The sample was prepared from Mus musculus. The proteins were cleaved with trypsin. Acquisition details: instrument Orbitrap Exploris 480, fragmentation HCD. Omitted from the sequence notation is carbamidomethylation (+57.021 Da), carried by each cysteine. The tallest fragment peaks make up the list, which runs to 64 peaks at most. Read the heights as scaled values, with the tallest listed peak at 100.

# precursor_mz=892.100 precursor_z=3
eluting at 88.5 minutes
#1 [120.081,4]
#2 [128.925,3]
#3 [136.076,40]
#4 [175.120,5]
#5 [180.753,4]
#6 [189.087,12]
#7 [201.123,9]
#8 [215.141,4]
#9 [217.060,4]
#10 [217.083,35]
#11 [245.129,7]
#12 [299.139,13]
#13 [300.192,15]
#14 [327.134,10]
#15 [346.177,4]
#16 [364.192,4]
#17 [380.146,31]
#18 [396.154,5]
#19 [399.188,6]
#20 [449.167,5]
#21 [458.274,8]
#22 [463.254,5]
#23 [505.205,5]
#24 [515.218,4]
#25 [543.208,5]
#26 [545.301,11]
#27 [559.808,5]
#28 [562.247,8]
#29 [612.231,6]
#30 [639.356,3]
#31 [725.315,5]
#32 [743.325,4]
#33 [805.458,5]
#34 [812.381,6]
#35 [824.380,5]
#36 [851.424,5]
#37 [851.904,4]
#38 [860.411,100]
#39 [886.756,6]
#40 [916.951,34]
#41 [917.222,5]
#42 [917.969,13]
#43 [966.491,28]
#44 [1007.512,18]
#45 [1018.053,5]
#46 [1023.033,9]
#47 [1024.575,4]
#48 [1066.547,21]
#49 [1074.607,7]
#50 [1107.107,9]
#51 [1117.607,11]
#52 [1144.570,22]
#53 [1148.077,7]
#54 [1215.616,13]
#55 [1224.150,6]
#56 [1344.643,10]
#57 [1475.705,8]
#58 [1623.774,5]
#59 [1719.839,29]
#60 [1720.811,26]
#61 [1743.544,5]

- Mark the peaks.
  175.120 y1 | 458.274 y4 | 545.301 y5 | 805.458 y7 | 1007.512 y9 | 1144.570 y10 | 1215.616 y11 | 1344.643 y12 | 1475.705 y13 | 1719.839 y15 | 860.411 y15^2 | 916.951 y16^2 | 966.491 y17^2 | 1023.033 y18^2 | 1066.547 y19^2 | 1148.077 y20^2 | 217.083 b2 | 380.146 b3 | 543.208 b4 | 743.325 b6 | 851.904 y15-17^2 | 612.231 b5-18 | 725.315 b6-18 | 824.380 b7-18 | 189.087 a2 | 515.218 a4 | 201.123 int(SI) | 245.129 int(PF) | 299.139 int(YY-28) | 300.192 int(SIV) | 327.134 int(YY) | 463.254 int(YSIV) | 120.081 F immonium | 136.076 Y immonium

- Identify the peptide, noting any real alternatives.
  1. SEYYSIVLPFMEAHSDLFSPSVR: 99%

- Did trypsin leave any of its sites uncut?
  None present.

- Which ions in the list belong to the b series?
  b2, b3, b4 and b6.